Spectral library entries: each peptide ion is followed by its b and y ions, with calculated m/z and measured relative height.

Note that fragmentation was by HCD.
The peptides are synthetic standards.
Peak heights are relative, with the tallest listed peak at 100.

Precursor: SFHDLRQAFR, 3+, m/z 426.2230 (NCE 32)
175.119 14 y1
235.108 3 b2
322.187 3 y2
339.196 2 y5^2
372.167 3 b3
393.224 5 y3
395.738 100 y6^2
453.251 41 y7^2
487.194 5 b4
521.283 8 y4
521.781 68 y8^2
595.315 7 y9^2

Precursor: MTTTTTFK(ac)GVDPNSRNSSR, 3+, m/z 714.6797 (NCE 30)
175.119 2 y1
233.095 16 b2
334.143 1 b3
459.231 100 y8^2
516.745 5 y9^2
566.279 3 y10^2
594.789 38 y11^2
679.842 30 y12^2
706.359 2 y6
753.376 34 y13^2
803.900 51 y14^2
854.424 50 y15^2
904.948 40 y16^2
917.455 30 y8
955.472 67 y17^2
1005.996 22 y18^2
1011.482 3 b9

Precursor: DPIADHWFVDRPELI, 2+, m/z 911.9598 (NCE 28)
213.087 3 b2
326.171 6 b3
397.208 7 b4
471.281 3 y4
512.235 4 b5
627.382 10 y5
649.294 8 b6
656.346 9 y10^2
676.823 3 b11^2
713.859 3 y11^2
742.409 7 y6
749.378 10 y12^2
789.870 6 b13^2
805.920 6 y13^2
835.373 6 b7
841.478 6 y7
846.412 10 b14^2
854.446 100 y14^2
982.442 2 b8
988.546 17 y8
1081.510 4 b9
1174.625 16 y9
1196.537 4 b10
1311.684 11 y10
1352.638 2 b11
1426.711 5 y11
1497.749 6 y12

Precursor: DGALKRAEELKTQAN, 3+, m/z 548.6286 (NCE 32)
133.061 100 y1
173.056 69 b2
204.098 39 y2
244.093 76 b3
321.190 6 b6^2
332.156 6 y3
356.709 3 b7^2
357.177 10 b4
421.230 13 b8^2
433.204 8 y4
485.272 10 b5
485.751 19 b9^2
542.293 44 b10^2
561.299 16 y5
580.307 24 y10^2
606.341 42 b11^2
641.373 3 b6
644.354 86 y11^2
656.865 21 b12^2
674.383 13 y6
700.896 73 y12^2
720.894 24 b13^2
736.415 26 y13^2
756.412 39 b14^2
764.926 5 y14^2
803.426 8 y7
841.453 6 b8
970.495 6 b9
1083.579 13 b10

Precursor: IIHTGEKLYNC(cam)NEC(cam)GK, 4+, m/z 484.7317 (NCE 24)
147.113 9 y1
204.134 25 y2
227.175 9 b2
304.129 6 y5^2
326.177 3 b6^2
364.165 72 y3
364.234 12 b3
384.144 34 y6^2
390.224 6 b7^2
390.549 25 b10^3
443.892 12 b11^3
446.766 6 b8^2
481.906 6 b12^3
493.208 91 y4
524.921 6 b13^3
528.298 34 b9^2
570.584 47 y14^3
585.319 56 b10^2
597.271 28 b15^3
607.250 72 y5
608.279 100 y15^3
651.346 12 b6
665.335 31 b11^2
722.356 19 b12^2
736.319 6 y12^2
767.281 22 y6
786.843 22 y13^2

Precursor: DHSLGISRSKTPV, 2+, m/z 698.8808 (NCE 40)
215.139 53 y2
253.093 100 b2
316.187 4 y3
340.125 26 b3
453.209 1 b4
510.231 4 b5
623.315 2 b6
687.415 1 y6
774.447 6 y7
887.531 3 y8
944.552 19 y9
1057.636 13 y10
1081.575 3 b10
1144.668 21 y11
1182.623 1 b11

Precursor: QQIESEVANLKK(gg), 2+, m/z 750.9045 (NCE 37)
257.124 40 b2
261.156 57 y1
370.208 8 b3
389.251 100 y2
502.335 34 y3
616.378 32 y4
687.415 41 y5
786.483 21 y6
915.526 8 y7
1002.558 28 y8
1131.600 17 y9
1244.684 12 y10

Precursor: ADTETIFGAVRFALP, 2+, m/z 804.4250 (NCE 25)
116.071 100 y1
187.071 4 b2
229.155 48 y2
288.119 10 b3
417.162 9 b4
518.209 18 b5
581.299 28 b11^2
603.361 18 y5
631.293 19 b6
654.833 14 b12^2
690.351 28 b13^2
702.430 15 y6
711.393 4 y13^2
746.893 13 b14^2
773.467 11 y7
778.362 7 b7
830.488 54 y8
835.383 3 b8
906.420 5 b9
977.557 85 y9
1005.489 3 b10
1090.641 16 y10
1161.590 10 b11
1191.688 13 y11
1308.658 5 b12
1320.731 2 y12
1379.695 40 b13
1492.779 37 b14

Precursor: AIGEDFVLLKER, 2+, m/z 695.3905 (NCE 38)
175.119 40 y1
185.128 26 b2
242.150 19 b3
304.162 15 y2
371.193 2 b4
432.257 26 y3
545.341 38 y4
603.330 3 y10^2
658.425 68 y5
757.493 51 y6
904.561 49 y7
1019.588 49 y8
1148.631 14 y9
1205.652 100 y10

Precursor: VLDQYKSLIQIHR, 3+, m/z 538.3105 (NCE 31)
175.119 19 y1
213.160 17 b2
312.178 11 y2
328.187 2 b3
333.706 5 y5^2
425.262 16 y3
497.811 9 y8^2
553.320 31 y4
579.343 15 y9^2
619.309 2 b5
643.372 13 y10^2
666.405 17 y5
700.886 100 y11^2
757.428 46 y12^2
779.489 8 y6
834.436 3 b7
866.521 29 y7
947.520 6 b8
994.616 7 y8
1157.679 2 y9

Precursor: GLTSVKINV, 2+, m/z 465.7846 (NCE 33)
118.086 59 y1
171.113 100 b2
232.129 30 y2
272.160 25 b3
330.208 2 y6^2
345.213 14 y3
359.193 3 b4
380.732 4 y7^2
407.245 11 b8^2
458.261 6 b5
473.308 67 y4
572.377 44 y5
586.356 1 b6
659.409 41 y6
699.440 8 b7
760.456 32 y7
813.483 10 b8

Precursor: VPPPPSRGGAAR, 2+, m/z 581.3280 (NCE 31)
175.119 12 y1
197.128 27 b2
294.181 3 b3
431.236 2 y5
434.741 3 y9^2
483.267 41 y10^2
531.794 100 y11^2
771.422 2 y8
868.475 9 y9
965.528 35 y10
987.537 6 b11
1062.580 2 y11